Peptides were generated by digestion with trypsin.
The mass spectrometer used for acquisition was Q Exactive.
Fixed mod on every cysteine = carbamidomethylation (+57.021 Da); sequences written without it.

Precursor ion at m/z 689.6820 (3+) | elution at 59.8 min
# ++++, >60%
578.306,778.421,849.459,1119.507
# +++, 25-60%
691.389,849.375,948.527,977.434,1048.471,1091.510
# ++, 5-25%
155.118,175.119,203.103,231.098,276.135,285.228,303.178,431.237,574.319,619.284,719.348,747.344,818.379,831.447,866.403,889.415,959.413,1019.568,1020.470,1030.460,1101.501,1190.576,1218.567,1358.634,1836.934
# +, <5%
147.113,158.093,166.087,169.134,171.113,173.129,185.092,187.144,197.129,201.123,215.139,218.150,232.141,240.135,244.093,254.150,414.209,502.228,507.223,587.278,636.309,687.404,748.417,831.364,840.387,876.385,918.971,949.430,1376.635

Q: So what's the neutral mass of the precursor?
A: 2066.024 Da; that is (m/z − 1.00728) times 3.

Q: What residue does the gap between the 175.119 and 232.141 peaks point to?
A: The distance between the peaks is 57.022, which fits the residue mass of glycine (G), 57.021.

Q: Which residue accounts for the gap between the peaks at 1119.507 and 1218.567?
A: The distance between the peaks is 99.060, which fits the residue mass of valine (V), 99.068.

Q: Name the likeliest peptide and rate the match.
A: TEAERFDQAAVASIFQAGR - 98%

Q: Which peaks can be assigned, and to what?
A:
* 158.09 = y1-NH3
* 171.11 = internal-AV
* 173.13 = internal-SI-CO
* 175.12 = y1
* 201.12 = internal-SI
* 203.10 = a2
* 231.10 = b2
* 232.14 = y2
* 244.09 = internal-DQ
* 276.14 = internal-FQ
* 303.18 = y3
* 414.21 = y4-NH3
* 431.24 = y4
* 578.31 = y5
* 587.28 = b5
* 636.31 = b12-H2O^2
* 691.39 = y6
* 778.42 = y7
* 831.36 = b7-H2O
* 831.45 = y8-H2O
* 849.38 = b7
* 849.46 = y8
* 918.97 = y17^2
* 948.53 = y9
* 977.43 = b8
* 1019.57 = y10
* 1020.47 = a9
* 1030.46 = b9-H2O
* 1048.47 = b9
* 1091.51 = a10
* 1101.50 = b10-H2O
* 1119.51 = b10
* 1190.58 = a11
* 1218.57 = b11
* 1358.63 = b13-H2O
* 1376.64 = b13
* 1836.93 = y17

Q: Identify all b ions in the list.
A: b2, b5, b7, b8, b9, b10, b11 and b13.

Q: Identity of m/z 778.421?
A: m/z 778.421: y7, the last 7 residues (SIFQAGR), charge 1+.

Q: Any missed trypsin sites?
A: Missed cleavage count: 1; located after R5.